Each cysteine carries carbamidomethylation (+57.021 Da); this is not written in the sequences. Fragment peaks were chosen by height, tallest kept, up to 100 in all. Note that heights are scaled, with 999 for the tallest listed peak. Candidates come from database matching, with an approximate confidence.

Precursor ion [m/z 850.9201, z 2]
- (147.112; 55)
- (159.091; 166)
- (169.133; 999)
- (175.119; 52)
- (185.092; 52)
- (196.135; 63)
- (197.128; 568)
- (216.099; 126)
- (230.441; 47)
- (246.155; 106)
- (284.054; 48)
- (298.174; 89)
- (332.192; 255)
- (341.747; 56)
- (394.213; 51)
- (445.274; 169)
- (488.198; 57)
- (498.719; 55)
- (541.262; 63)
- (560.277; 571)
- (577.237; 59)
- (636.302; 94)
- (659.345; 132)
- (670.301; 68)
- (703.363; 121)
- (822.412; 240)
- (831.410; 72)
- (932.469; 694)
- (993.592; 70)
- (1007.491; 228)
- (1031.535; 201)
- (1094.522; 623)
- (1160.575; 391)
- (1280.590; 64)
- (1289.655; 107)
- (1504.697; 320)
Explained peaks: 147.11 is y_1 +K, 332.19 is y_4 +GGA, 445.27 is y_5 +L, 703.36 is y_7 +EE, 831.41 is y_8 +Q, 932.47 is y_9 +T, 1031.54 is y_10 +V, 1160.58 is y_11 +E, 1504.70 is y_14 +TNE, 197.13 is b_2 +(+26.02)-AV, 298.17 is b_3 +T, 541.26 is b_5 +NE, 670.30 is b_6 +E, 636.30 is y_12-H2O^2, 394.21 is b_4-H2O, 169.13 is a_2, 216.10 is int(TN), 488.20 is int(TQEE)
Plausible peptides:
1. (+26.02)-AVTNEEVTQEELGGAK, probability 0.80

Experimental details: Material from Caenorhabditis elegans was analysed. The sample: material: whole worm lysate, RNA bait pulldown; time: gravid adult; medium: NGM plates with E. coli HB101. Protein cleavage by trypsin. Instrument of acquisition: Q Exactive. Peaks come from MaxQuant's processed lists, in which most multiply charged fragments are given as 1+.